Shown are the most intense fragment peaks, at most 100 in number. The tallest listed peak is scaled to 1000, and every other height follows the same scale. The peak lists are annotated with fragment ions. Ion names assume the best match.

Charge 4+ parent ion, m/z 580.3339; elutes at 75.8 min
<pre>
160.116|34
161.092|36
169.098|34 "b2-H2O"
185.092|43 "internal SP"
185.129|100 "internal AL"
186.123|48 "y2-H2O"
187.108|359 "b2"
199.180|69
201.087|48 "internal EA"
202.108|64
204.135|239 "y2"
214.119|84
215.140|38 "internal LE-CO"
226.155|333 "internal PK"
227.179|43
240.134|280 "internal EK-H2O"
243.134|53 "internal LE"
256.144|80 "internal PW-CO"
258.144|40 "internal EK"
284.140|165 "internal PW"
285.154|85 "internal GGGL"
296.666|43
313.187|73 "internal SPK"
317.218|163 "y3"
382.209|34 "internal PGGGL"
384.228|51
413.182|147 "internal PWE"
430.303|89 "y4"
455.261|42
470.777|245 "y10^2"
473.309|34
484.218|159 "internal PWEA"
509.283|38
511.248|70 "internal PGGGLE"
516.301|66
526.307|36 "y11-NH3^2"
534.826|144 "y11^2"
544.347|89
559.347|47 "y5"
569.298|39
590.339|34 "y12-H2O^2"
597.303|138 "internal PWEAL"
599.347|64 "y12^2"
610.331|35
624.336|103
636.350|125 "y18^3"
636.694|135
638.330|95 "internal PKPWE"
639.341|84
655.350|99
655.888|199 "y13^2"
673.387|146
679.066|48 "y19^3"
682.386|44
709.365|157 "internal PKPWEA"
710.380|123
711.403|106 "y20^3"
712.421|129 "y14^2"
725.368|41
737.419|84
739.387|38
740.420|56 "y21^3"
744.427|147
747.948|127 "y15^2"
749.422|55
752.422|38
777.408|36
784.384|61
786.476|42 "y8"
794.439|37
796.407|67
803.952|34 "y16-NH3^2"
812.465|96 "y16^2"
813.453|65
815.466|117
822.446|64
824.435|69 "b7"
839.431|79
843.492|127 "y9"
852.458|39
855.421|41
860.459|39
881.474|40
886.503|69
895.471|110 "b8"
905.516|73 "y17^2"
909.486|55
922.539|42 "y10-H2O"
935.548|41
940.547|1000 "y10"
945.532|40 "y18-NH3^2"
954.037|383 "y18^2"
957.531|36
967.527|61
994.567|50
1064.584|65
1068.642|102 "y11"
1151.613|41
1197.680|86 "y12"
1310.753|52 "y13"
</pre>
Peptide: VSPKPWEALLEKPGGGLEILGK - near certain, 99%
Mods: none; Chemical formula: C108H176N26O30; Precursor error: +0.8 ppm; Share of listed intensity explained: 69%; Bond coverage: 18 of 21; Taxon: Ectocarpus siliculosus; Neutral mass: 2317.306 Da

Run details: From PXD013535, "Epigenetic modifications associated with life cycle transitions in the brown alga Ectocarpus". Source species: Ectocarpus siliculosus. The digesting enzyme was trypsin. Precursors were fragmented using HCD; instrument: Q Exactive HF-X.